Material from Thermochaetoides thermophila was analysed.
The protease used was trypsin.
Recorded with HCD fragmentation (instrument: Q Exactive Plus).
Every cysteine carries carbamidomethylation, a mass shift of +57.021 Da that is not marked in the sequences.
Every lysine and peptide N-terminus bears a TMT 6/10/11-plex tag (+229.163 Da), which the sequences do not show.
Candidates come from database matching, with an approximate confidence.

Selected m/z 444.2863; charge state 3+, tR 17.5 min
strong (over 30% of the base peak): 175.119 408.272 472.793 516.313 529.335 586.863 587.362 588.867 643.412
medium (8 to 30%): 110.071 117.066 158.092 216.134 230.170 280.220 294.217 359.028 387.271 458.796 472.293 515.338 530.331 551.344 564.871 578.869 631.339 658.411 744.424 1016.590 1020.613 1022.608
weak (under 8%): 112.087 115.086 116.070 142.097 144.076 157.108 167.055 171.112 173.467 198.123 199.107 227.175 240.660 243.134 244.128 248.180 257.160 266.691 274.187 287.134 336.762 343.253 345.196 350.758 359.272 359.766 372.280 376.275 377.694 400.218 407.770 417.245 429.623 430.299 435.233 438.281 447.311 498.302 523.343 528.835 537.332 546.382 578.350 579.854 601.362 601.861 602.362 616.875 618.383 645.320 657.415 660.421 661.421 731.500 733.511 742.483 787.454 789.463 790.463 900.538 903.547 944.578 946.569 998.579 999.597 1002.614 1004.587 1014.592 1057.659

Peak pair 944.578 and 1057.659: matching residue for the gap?
A difference of 113.081 is observed; it matches leucine or isoleucine (L/I), residue mass 113.084.

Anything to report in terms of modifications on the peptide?
No modification to report.

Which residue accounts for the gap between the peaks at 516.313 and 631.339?
The step is 115.026; aspartate (D) has residue mass 115.027 and matches it.

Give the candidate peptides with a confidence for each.
KLDELVR, 0.99

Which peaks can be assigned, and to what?
Imm-R-NH3 = 112.087 | y1-H2O = 157.108 | y1-NH3 = 158.092 | y1 = 175.119 | whole tag = 230.170 | y2-NH3 = 257.160 | y2 = 274.187 | b1++ = 294.217 | b2++ = 350.758 | y3 = 387.271 | b3++ = 408.272 | prec-H2O+++ = 438.281 | b4++ = 472.793 | y4-H2O = 498.302 | y4 = 516.313 | b5++ = 529.335 | b6++ = 578.869 | y5 = 631.339 | y6 = 744.424 | b4 = 944.578 | b5 = 1057.659

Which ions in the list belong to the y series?
y1, y2, y3, y4, y5 and y6.